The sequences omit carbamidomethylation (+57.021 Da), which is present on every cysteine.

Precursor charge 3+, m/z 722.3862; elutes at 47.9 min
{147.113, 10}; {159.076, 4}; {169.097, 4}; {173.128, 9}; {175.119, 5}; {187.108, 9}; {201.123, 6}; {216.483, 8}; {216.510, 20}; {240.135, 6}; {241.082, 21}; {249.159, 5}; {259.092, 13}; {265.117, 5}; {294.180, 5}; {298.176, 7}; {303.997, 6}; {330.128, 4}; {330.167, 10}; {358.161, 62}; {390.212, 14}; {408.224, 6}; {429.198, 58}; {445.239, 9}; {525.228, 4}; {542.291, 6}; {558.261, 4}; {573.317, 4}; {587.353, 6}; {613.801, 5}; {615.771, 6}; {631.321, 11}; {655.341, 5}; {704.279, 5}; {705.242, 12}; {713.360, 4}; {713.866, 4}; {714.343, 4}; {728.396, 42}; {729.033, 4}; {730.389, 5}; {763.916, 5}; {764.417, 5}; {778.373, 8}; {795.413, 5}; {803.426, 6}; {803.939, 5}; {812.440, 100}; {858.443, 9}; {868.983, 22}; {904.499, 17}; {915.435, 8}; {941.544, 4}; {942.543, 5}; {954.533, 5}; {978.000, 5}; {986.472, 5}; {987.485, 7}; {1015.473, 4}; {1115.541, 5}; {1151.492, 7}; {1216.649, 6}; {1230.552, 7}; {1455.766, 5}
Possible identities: {"(+42.01)-SEVALPAPAASTSPEKPSAGKK": "90%"}
Modifications: acetylation on the N-terminus
Formula: C94H157N25O33
Calculated monoisotopic mass: 2164.1376 Da
Share of listed intensity explained: 60%
Cleavages seen: 10 of 21
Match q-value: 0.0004
Protein: Histone H1.1 (H1-1, G3N131)
Protein positions: 2-23
Order taken from the database: S1-E2, P8-A10, S11-S13, P14-K16, P17-K21
Fragment ions: [(147.11, "y1"), (587.35, "y6"), (294.18, "y6++"), (941.54, "y9"), (1216.65, "y12"), (1455.77, "y15"), (728.40, "y15++"), (763.92, "y16++"), (812.44, "y17++"), (868.98, "y18++"), (904.50, "y19++"), (259.09, "b2"), (358.16, "b3"), (429.20, "b4"), (803.43, "y17-H2O++"), (241.08, "b2-H2O"), (330.17, "a3"), (159.08, "internal AS"), (169.10, "internal PA"), (240.14, "internal APA"), (408.22, "internal PAPAA"), (764.42, "y16++ 13C")]
Likely co-fragmented peptide: SLQQEGAVWGPSGK/2 at m/z 722.37, with b2 201.12, y5 445.24, y6 631.32, b7 714.34, y7 730.39, y9 858.44, y10 987.49

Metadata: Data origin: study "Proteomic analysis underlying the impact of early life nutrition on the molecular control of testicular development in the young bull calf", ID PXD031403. The biological material was derived from Bos taurus. Sample conditions: material: testes parenchyma. enzyme=trypsin. Fragmentation: HCD; instrument: Q Exactive.